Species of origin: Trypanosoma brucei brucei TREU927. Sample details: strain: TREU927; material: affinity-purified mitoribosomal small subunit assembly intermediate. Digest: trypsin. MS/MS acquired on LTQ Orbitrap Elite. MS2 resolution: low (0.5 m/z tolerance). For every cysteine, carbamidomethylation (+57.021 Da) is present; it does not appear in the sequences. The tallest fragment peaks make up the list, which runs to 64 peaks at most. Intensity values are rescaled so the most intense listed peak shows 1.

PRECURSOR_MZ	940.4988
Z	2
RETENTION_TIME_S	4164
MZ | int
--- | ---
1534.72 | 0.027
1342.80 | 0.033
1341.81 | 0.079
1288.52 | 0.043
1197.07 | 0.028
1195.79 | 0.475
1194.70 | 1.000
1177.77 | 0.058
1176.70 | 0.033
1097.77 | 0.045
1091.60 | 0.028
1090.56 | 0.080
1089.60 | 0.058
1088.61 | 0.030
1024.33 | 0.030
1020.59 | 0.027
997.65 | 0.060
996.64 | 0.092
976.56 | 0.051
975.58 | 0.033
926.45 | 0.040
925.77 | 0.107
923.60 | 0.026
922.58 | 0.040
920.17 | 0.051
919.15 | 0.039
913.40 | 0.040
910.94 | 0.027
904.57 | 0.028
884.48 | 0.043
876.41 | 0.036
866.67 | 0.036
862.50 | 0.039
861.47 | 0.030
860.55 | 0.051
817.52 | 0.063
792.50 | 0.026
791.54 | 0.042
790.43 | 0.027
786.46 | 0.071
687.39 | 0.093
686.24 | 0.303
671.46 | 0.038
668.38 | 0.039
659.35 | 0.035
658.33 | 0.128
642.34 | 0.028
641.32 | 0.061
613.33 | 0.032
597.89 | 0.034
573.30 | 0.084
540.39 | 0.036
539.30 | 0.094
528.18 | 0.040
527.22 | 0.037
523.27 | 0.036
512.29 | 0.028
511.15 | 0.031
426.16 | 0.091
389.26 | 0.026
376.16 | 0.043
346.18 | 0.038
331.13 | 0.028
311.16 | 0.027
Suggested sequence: YFDLFPTPLPNEVVTK
Match confidence: high
Calculated monoisotopic mass: 1878.9768 Da
Backbone bonds with an ion: 7 of 15
Protein match: RNA-editing complex protein nuclease, putative KREPB1 (KREPB1, Q4GZ50)
Protein positions: 595-610
Order not shown by the fragments: Y1-F2, P8-L9, P10-K16
Assigned peaks:
311.16	b2
426.16	b3
539.30	b4
540.39	b4 iso1
597.89	y11++
658.33	a5
668.38	b5-H2O
686.24	b5
687.39	b5 iso1
786.46	y7
884.48	b7
996.64	y9
997.65	y9 iso1
1097.77	y10
1176.70	y11-H2O
1177.77	y11-NH3
1194.70	y11
1195.79	y11 iso1
1341.81	y12
1342.80	y12 iso1